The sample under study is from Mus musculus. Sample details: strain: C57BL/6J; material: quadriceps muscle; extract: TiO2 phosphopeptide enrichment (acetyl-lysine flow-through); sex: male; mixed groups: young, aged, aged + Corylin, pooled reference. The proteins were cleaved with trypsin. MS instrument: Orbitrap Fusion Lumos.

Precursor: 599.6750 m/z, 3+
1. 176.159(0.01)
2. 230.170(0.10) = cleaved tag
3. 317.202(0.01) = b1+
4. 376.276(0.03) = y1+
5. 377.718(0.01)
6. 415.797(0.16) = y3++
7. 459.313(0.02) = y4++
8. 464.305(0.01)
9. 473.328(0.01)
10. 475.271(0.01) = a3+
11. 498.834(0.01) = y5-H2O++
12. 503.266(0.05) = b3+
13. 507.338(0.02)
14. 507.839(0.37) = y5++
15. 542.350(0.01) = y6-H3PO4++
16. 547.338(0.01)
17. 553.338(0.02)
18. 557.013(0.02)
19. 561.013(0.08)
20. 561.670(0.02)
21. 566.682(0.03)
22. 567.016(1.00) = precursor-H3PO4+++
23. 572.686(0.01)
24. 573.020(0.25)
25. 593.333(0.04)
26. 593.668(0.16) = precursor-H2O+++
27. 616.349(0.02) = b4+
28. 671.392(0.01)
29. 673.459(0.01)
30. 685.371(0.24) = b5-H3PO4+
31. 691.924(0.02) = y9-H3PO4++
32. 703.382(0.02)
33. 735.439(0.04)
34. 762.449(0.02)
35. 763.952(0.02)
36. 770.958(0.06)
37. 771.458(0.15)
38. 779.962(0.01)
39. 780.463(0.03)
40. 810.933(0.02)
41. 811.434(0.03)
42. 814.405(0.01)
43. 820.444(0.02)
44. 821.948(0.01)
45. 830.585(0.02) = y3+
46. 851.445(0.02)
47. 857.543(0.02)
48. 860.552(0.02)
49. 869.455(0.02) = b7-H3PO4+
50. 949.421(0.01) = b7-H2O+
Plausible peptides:
* [TMT6plex]-SGEIS[Phospho]PSPK[TMT6plex]K[TMT6plex] | very likely, 90%
* [TMT6plex]-SGEISPS[Phospho]PK[TMT6plex]K[TMT6plex] | long shot, 10%
Positional isomers that this scan does not fully resolve.
PTMs: a TMT 6/10/11-plex tag on the N-terminus, phosphorylation on S5, a TMT 6/10/11-plex tag on K9 and a TMT 6/10/11-plex tag on K10; Intensity explained: 68%; Cleavages seen: 7 of 9; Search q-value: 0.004; Organism: Mus musculus